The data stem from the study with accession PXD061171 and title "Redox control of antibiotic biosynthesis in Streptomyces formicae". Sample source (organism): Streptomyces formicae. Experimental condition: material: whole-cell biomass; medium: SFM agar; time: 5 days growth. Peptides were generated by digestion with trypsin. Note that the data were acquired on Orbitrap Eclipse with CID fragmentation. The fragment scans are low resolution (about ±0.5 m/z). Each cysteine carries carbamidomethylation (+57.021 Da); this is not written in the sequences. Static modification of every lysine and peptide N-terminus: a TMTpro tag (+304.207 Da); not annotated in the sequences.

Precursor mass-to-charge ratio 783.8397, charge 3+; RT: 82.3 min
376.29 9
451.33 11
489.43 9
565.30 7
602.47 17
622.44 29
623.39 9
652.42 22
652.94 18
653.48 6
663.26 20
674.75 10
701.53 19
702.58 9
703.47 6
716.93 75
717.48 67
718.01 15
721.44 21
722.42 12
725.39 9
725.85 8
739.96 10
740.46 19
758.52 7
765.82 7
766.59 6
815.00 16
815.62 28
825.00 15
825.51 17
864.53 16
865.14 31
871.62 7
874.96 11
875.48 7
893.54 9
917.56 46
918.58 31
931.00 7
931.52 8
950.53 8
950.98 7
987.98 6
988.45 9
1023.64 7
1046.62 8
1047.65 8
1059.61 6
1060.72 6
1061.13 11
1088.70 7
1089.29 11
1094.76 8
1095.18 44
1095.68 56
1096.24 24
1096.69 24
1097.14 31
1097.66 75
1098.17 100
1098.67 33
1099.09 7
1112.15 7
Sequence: ALLVGLKEPVVGNK (prob. 0.99)
Precursor error: -0.2 ppm
Explained intensity: 36%
From protein: Beta-galactosidase (KY5_7374, A0A291QLF4)
Location: 252-265
Taxon: Streptomyces formicae
Marked peaks:
451.33 y1
565.30 y2
622.44 y3
721.44 y4
917.56 y6
1046.62 y7
739.96 y8(2+)
825.51 y10(2+)
874.96 y11(2+)
931.52 y12(2+)
376.29 b1
489.43 b2
602.47 b3
701.53 b4
758.52 b5
871.62 b6
652.42 b7(2+)
716.93 b8(2+)
765.82 b9(2+)
815.00 b10(2+)
864.53 b11(2+)
623.39 y3 iso1
702.58 b4 iso1
722.42 y4 iso1
918.58 y6 iso1